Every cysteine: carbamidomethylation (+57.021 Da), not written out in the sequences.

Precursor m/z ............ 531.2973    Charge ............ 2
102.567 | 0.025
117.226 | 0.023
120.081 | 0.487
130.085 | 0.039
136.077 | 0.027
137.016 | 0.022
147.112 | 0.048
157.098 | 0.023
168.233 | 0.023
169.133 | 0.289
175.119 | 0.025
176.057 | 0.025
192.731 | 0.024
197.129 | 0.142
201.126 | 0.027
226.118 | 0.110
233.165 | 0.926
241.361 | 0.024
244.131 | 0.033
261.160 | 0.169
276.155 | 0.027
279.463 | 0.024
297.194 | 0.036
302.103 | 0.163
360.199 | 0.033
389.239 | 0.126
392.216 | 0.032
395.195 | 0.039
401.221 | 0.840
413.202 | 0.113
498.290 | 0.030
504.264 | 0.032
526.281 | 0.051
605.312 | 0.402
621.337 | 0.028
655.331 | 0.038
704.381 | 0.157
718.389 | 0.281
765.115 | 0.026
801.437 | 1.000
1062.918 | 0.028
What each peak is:
* 147.112 = y1 +K
* 276.155 = y2 +E
* 389.239 = y3 +L
* 504.264 = y4 +D
* 605.312 = y5 +T
* 704.381 = y6 +V
* 801.437 = y7 +P
* 401.221 = y7^2
* 261.160 = b2 +FI
* 130.085 = y1-NH3
* 392.216 = y7-H2O^2
* 233.165 = a2
* 169.133 = internal-PV-CO
* 197.129 = internal-PV
* 413.202 = internal-PVTD
* 655.331 = internal-PVTDLE
* 120.081 = immonium F
Possible identities:
1. FIPVTDLEK	0.99
Modified residues: none
Calculated monoisotopic mass: 1060.5805 Da
Precursor mass error: -0.4 ppm
Matched intensity: 81%
Bond coverage: 7 of 8
Taxon: Liquorilactobacillus hordei
Measured neutral mass: 1060.580 Da
Order taken from the database: F1-I2

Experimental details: Sample conditions: organism: Liquorilactobacillus hordei; strain: TMW 1.1822; material: whole culture cells; treatment: none (single culture); time: 10 hour; medium: water kefir medium. Protein cleavage by trypsin. Setup: Q Exactive HF, HCD.